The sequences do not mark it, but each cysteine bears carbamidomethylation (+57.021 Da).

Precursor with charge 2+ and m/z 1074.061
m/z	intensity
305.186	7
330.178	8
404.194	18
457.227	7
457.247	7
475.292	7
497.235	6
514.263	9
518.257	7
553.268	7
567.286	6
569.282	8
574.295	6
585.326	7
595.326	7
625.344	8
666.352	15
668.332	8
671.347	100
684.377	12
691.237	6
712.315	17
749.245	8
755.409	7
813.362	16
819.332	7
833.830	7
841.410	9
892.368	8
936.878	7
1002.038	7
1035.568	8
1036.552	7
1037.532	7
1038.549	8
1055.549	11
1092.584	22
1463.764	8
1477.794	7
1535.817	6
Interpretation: SGQLAGVAAGGSVGPPAVPAVGN(+0.98)GR
Posterior probability: 85%
Mods: deamidation on N23
Elemental formula: C91H151N29O31
Intensity explained: 56%
Bonds covered: 10 of 24
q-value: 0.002
From protein: Uncharacterized protein (CHLRE_09g411300v5, A0A2K3DFL2)
Protein positions: 306-330
Taxon: Chlamydomonas reinhardtii
Residues the ladder does not order: S1-G2, Q3-A5, V7-A8, G10-V13, P15-V18, A20-V21, G22-R25
Peak identities:
ion	m/z
y7	671.347
y12	1092.584
y4	404.194
b8-H2O	666.352
b8	684.377
b13	1055.549
b6	514.263
y11	1035.568
y17	1463.764
b13-H2O	1037.532
b5	457.247
b7-H2O	595.326
b9	755.409
y23^2	1002.038
y6	574.295
b6-NH3	497.235

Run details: Species of origin: Chlamydomonas reinhardtii. The sample: material: purified mitochondria; extract: immunoprecipitation eluate. Digest: trypsin. Acquired on Q Exactive.